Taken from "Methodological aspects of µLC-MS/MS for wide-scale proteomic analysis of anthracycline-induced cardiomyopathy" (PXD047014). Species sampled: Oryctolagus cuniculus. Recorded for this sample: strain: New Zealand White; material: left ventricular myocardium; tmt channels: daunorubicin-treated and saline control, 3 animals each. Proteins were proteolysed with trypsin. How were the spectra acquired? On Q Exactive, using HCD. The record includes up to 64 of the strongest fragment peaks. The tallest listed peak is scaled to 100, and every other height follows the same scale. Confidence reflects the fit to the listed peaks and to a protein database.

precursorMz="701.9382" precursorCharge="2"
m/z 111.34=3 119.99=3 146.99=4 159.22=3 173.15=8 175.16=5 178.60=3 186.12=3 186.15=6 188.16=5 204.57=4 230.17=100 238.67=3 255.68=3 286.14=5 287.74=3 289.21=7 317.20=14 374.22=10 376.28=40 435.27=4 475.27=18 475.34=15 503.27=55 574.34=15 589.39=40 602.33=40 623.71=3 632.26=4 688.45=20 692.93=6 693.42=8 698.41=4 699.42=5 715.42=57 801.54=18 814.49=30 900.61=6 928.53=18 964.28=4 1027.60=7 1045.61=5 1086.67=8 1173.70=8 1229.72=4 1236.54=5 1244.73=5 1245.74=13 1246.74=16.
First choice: (tmt)-SGEVLVNVK(tmt)
Match probability: 0.99
PTMs: a TMT 6/10/11-plex tag on the N-terminus and a TMT 6/10/11-plex tag on K9
Formula: C57[13C]8H113N13[15N]2O18
Theoretical neutral mass: 1401.8597 Da
Precursor error: +1.5 ppm
Intensity explained: 80%
Residues whose order the peaks leave open: none
Peak labels: y1 (376.28), y2 (475.34), y3 (589.39), y4 (688.45), y5 (801.54), y6 (900.61), y8 (1086.67), b1 (317.20), b2 (374.22), b3 (503.27), b4 (602.33), b5 (715.42), b6 (814.49), b7 (928.53), b8 (1027.60), a1 (289.21), a3 (475.27), a4 (574.34), precursor-H2O++ (692.93), precursor-NH3++ (693.42), int GEV (286.14), whole tag (230.17)